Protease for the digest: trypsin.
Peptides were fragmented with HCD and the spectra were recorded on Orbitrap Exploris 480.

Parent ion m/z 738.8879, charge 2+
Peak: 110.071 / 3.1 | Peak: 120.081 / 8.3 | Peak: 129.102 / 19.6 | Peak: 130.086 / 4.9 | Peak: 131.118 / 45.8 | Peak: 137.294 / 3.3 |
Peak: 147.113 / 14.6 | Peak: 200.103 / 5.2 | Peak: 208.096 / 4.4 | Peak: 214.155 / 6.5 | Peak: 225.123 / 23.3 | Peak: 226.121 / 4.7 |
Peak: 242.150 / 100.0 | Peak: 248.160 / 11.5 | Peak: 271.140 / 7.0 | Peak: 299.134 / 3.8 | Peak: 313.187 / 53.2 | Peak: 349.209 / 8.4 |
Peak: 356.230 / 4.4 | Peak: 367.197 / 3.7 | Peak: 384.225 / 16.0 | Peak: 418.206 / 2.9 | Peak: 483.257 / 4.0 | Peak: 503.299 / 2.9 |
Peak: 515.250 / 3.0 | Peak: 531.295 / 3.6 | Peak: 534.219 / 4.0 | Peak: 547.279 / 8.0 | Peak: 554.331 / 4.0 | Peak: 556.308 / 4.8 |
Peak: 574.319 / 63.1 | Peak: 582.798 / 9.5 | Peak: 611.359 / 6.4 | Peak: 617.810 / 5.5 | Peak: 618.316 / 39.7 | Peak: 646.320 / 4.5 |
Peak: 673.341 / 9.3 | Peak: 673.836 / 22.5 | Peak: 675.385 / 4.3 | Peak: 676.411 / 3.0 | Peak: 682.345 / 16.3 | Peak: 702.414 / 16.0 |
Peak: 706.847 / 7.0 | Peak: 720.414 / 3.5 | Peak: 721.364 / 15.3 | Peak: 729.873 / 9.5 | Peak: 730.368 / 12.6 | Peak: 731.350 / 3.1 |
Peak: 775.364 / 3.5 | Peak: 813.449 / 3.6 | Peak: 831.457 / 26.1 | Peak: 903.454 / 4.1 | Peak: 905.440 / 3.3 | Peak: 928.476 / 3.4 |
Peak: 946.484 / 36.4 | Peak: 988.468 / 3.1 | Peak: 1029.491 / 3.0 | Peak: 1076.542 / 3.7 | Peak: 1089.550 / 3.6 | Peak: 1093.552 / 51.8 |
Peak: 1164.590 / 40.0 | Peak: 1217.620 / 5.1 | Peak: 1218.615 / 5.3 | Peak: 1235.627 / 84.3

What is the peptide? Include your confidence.
LQAAFDEKPQTTK, probability 99%

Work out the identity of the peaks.
imm F at 120.081; y1-H2O+ at 129.102; y1-NH3+ at 130.086; y1+ at 147.113; int(QA) at 200.103; a2+ at 214.155; b2-NH3+ at 225.123; b2+ at 242.150; y2+ at 248.160; int(QAA) at 271.140; b3+ at 313.187; y3+ at 349.209; a4+ at 356.230; b4-NH3+ at 367.197; b4+ at 384.225; int(QAAF) at 418.206; int(EKPQ) at 483.257; a5+ at 503.299; b5+ at 531.295; y9++ at 547.279; y5-H2O+ at 556.308; y5+ at 574.319; y10++ at 582.798; y11++ at 618.316; b6+ at 646.320; y12-H2O++ at 673.341; y12-NH3++ at 673.836; y12++ at 682.345; y6+ at 702.414; prec-NH3++ at 730.368; b7+ at 775.364; y7-H2O+ at 813.449; y7+ at 831.457; b8+ at 903.454; y8-H2O+ at 928.476; y8+ at 946.484; y9+ at 1093.552; y10+ at 1164.590; y11-H2O+ at 1217.620; y11-H2O+ isotope at 1218.615; y11+ at 1235.627

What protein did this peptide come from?
Tetratricopeptide repeat protein (EAJ06_02155, A0A4Q5HHU7, Bacteroides intestinalis), residues 366 to 378; it is shared, with other genes numbering 4.

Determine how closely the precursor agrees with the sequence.
Taking 738.8883 as the calculated m/z, the error equals -0.5 ppm.